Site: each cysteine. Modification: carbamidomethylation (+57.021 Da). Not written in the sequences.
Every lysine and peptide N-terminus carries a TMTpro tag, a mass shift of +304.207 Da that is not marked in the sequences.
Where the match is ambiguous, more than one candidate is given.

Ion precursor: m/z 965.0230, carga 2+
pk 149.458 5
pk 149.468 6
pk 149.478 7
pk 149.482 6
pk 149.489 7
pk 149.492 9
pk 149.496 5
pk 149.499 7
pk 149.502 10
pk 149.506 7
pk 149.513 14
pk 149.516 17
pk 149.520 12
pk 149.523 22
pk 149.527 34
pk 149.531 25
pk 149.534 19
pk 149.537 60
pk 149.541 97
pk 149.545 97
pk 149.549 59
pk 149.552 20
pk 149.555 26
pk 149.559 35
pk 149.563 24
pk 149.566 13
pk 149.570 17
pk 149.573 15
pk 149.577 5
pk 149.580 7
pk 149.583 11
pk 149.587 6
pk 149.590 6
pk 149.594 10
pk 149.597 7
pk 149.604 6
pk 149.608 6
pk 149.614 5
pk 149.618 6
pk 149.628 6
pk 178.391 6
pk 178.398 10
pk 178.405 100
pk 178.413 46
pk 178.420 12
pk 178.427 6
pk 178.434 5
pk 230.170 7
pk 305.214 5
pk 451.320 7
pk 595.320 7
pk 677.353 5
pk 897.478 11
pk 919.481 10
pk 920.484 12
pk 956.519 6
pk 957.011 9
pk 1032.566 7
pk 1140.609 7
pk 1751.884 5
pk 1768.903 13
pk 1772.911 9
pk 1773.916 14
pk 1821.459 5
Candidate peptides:
* SGNNIELGTACGK (45%)
Explained peaks: cleaved tag (305.214), y1 (451.320), b4 (677.353), y6 (897.478), b6 (919.481), b6 isotope (920.484), b7 (1032.566)

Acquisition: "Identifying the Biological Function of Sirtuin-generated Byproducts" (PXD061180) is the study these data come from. The sample was prepared from Homo sapiens. The sample: strain: HCT116; material: cell lysate; extract: soluble fraction after 48-58 °C heat gradient; multiplexed treatments: water control, O-acetyl-ADP-ribose, ADP-ribose, nicotinamide, NAD, AMP (1 mM each). Proteins were digested with trypsin. Acquired on Orbitrap Fusion Lumos with HCD.